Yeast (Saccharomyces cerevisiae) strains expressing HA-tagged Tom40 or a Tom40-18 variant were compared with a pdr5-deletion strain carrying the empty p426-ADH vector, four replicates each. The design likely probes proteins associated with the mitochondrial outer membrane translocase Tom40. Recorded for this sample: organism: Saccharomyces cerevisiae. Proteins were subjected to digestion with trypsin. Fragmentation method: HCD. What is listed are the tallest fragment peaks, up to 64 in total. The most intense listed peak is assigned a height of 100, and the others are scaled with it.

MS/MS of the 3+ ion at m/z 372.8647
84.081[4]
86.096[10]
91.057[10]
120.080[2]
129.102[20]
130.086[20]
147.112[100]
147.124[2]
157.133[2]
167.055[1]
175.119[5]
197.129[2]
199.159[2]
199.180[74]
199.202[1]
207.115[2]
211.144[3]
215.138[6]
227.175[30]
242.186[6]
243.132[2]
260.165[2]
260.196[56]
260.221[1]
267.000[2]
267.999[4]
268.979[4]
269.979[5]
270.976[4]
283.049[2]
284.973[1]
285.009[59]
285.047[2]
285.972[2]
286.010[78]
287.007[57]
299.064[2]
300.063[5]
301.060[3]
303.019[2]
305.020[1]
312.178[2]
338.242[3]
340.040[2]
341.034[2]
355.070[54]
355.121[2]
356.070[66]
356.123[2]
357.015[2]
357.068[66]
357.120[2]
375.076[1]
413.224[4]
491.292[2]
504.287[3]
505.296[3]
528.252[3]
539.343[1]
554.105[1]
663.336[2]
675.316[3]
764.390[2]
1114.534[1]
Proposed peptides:
- AKELFDTHR (confidence 90%)
PTMs: none
Elemental formula: C49H77N15O15
Calculated monoisotopic mass: 1115.5724 Da
Mass error: -0.1 ppm
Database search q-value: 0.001
Measured neutral mass: 1115.572 Da
Order not shown by the fragments: A1-L4
Ion assignments: y1 +R at 175.119, y2 +H at 312.178, y3 +T at 413.224, y3^2+ at 207.115, y4 +D at 528.252, y5 +F at 675.316, Imm-K-17 at 84.081, Imm-L/I at 86.096, Imm-F at 120.080